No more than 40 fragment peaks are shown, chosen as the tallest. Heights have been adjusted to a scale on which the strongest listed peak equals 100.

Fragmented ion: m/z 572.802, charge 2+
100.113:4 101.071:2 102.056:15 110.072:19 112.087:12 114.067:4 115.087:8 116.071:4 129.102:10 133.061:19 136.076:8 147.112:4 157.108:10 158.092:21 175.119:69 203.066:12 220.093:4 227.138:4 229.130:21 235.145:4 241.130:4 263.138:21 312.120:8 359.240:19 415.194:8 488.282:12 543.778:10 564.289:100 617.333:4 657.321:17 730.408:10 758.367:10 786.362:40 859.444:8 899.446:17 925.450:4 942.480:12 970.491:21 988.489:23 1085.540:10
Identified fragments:
175.119  y1+
359.240  y3+
488.282  y4+
730.408  y6+
859.444  y7+
988.489  y8+
415.194  b3+
657.321  b5+
786.362  b6+
899.446  b7+
970.491  b8+
157.108  y1-H2O+
158.092  y1-NH3+
229.130  y2-NH3+
758.367  a6+
564.289  prec-NH3++
102.056  imm(E)
112.087  imm(R-NH3)
Top candidate: REELEEIAR
P(correct): 99%
Formula: C47H81N15O18; Calculated mass: 1143.5884 Da; Explained intensity: 70%; Neutral mass: 1143.589 Da; Order taken from the database: L4-E5

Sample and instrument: The origin of the sample is Mus musculus. Sample conditions: material: brain. The sample was digested using trypsin. These spectra were measured on Q Exactive.